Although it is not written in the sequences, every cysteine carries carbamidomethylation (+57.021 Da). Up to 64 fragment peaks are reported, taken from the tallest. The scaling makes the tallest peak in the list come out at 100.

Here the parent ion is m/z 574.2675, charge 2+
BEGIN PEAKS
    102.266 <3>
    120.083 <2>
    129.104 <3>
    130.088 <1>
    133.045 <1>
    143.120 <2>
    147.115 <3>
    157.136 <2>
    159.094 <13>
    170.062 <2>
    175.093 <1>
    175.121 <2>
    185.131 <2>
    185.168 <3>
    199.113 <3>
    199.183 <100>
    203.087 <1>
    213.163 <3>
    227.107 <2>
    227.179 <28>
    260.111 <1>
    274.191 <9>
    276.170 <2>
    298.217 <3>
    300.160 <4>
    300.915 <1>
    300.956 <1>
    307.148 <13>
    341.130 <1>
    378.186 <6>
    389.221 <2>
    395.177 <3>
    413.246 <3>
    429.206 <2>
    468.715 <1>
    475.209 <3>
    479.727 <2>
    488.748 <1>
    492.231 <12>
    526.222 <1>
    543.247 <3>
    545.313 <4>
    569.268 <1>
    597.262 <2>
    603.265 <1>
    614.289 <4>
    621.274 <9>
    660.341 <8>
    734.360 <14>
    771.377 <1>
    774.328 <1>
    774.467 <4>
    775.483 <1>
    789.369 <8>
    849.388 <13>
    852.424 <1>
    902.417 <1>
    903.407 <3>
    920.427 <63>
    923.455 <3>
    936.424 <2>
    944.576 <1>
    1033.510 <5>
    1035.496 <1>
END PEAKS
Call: GDWEN(deam)GVDVR, 85%
Modified residues: deamidation on N5
Calculated mass: 1146.4942 Da
Precursor mass error: +22.9 ppm
Backbone bonds with an ion: 5 of 9
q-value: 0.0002
Observed mass: 1146.520 Da
Order not fixed by the main ion series: G1-E4, G6-V7
Fragment annotation:
ion	m/z
Imm-W	159.094
y2	274.191
y6	660.341
y5	545.313
y1	175.121
y3	389.221
y8-NH3²⁺	479.727
y7-H2O	771.377
b3-H2O	341.130

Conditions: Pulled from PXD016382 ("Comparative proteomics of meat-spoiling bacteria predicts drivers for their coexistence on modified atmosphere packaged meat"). Proteins were proteolysed with trypsin. Instrument used: Q Exactive HF-X. Fragmentation used: HCD.